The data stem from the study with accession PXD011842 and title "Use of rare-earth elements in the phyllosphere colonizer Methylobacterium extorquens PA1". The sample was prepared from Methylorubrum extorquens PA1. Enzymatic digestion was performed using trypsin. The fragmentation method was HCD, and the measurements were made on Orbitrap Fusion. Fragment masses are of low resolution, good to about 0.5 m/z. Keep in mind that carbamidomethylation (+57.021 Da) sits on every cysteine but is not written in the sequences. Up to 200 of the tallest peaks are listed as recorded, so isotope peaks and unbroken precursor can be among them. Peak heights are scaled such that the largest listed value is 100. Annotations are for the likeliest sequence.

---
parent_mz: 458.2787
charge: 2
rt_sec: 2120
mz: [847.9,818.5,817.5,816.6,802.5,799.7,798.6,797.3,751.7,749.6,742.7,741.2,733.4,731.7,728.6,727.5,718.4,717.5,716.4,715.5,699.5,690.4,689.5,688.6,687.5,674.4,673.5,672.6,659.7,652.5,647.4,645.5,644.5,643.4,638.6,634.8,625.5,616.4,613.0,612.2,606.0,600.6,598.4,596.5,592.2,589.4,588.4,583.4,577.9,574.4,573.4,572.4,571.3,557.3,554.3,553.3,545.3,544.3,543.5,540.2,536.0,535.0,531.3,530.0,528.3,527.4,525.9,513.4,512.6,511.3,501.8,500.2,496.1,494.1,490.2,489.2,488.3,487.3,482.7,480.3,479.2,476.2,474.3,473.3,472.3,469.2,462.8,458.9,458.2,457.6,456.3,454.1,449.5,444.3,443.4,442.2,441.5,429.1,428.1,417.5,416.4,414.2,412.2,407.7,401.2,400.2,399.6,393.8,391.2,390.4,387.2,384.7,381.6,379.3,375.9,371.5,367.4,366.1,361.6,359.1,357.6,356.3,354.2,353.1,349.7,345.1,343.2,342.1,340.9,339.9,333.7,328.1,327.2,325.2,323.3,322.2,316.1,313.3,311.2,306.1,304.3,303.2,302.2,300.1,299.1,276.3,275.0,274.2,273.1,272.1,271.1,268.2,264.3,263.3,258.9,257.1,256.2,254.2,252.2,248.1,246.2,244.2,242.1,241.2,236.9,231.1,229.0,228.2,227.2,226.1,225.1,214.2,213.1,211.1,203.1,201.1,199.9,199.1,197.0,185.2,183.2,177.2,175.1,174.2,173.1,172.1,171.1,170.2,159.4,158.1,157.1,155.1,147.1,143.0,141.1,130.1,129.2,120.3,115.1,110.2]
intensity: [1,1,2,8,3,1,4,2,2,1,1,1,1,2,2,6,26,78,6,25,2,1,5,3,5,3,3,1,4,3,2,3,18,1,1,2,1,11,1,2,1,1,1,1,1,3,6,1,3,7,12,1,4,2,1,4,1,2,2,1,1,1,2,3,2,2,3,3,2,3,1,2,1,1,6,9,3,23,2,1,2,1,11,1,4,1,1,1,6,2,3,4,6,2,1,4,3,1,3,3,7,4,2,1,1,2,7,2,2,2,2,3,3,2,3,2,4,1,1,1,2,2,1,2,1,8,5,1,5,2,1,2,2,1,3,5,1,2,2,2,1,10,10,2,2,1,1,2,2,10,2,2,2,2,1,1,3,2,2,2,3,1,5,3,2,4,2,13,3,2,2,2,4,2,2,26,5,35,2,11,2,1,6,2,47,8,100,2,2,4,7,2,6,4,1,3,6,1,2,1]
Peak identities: 147.1 (y1), 246.2 (y2), 303.2 (y3), 416.4 (y4), 487.3 (y5), 616.4 (y6), 717.5 (y7), 816.6 (y8), 199.1 (b2), 129.2 (y1-H2O), 228.2 (y2-H2O), 171.1 (a2), 272.1 (a3), 488.3 (y5 iso1), 718.4 (y7 iso1), 817.5 (y8 iso1)
Best match: VVTEALGVK
Probability correct: 0.99
Modified residues: none
Formula: C41H74N10O13
Theoretical neutral mass: 914.5437 Da
Precursor mass error: -0.9 ppm
Backbone bonds with an ion: 8 of 8
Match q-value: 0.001
Neutral mass: 914.543 Da
Order not fixed by the main ion series: none